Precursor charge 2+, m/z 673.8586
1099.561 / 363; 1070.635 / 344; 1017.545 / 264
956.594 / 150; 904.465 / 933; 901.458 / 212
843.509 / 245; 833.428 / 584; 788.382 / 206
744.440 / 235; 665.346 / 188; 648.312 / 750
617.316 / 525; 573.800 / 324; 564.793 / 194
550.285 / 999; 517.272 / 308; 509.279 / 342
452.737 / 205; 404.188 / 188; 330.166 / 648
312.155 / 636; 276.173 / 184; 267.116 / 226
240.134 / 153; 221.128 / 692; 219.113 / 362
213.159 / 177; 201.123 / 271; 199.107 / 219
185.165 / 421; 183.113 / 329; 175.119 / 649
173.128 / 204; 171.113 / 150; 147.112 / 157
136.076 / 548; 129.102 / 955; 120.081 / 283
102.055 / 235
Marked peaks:
904.465	y7
648.312	y5
175.119	y1
330.166	b3
312.155	b3-H2O
833.428	y6
617.316	y10++
509.279	y8++
183.113	b2-H2O
573.800	y9++
517.272	y4
201.123	b2
1017.545	y8
102.055	immonium E
452.737	y7++
173.128	a2
564.793	y9-H2O++
665.346	parent-NH3++
404.188	y3
Top candidate: LSEIAK[+57.0215]MLNDR - 90%
Chemical formula: C56H99N17O19S
Monoisotopic mass: 1345.7024 Da
Cleavages seen: 9 of 10
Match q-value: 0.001
Precursor neutral mass: 1345.703 Da

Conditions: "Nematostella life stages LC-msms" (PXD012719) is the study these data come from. Species sampled: Nematostella vectensis. Proteins were proteolysed with trypsin. MS2 spectra: HCD, acquired on Q Exactive.